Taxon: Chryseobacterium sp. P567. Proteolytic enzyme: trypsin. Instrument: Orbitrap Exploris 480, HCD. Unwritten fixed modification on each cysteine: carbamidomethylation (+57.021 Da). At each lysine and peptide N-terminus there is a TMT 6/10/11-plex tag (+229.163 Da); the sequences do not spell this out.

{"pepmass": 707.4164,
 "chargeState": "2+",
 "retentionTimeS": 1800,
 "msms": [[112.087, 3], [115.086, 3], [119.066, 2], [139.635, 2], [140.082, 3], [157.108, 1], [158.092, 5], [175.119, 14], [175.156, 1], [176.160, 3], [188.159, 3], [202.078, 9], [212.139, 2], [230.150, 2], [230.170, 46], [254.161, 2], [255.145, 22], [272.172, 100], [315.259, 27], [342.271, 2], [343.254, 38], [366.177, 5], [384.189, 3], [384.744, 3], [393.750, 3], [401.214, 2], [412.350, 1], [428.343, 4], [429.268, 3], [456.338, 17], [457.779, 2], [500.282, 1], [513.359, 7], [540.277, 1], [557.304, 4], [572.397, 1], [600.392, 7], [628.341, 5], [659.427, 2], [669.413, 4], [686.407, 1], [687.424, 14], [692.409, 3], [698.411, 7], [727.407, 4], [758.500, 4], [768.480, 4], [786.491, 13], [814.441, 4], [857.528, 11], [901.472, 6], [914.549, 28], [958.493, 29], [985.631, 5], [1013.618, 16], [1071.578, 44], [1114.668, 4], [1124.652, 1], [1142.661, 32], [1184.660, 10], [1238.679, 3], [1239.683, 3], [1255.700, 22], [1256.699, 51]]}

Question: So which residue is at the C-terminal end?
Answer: The residue is arginine (R).

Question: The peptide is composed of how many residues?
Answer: It contains 12 residues.

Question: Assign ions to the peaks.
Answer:
y1	175.119
y2	272.172
y3	401.214
y4	500.282
y5	557.304
y6	628.341
y7	727.407
y8	814.441
y9	901.472
y10	958.493
y11	1071.578
b1	343.254
b2	456.338
b3	513.359
b4	600.392
b5	687.424
b6	786.491
b7	857.528
b8	914.549
b9	1013.618
b10	1142.661
y1-H2O	157.108
y1-NH3	158.092
y2-H2O	254.161
y2-NH3	255.145
y3-NH3	384.189
y5-NH3	540.277
b5-H2O	669.413
b6-H2O	768.480
b10-H2O	1124.652
a1	315.259
a2	428.343
a4	572.397
a5	659.427
a6	758.500
a10	1114.668
precursor-H2O++	698.411
imm. R-NH3	112.087
whole tag	230.170

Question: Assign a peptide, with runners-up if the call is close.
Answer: ILGSSVAGVEPR
Assignment confidence: very strong

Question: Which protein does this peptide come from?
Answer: Beta-ketoadipyl-CoA thiolase (pcaF, A0AAD0YYA5, Chryseobacterium indologenes), residues 282 to 293; it is shared, with other genes numbering 3.

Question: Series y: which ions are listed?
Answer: y1, y2, y3, y4, y5, y6, y7, y8, y9, y10 and y11.

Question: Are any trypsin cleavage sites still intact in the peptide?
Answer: Zero missed sites.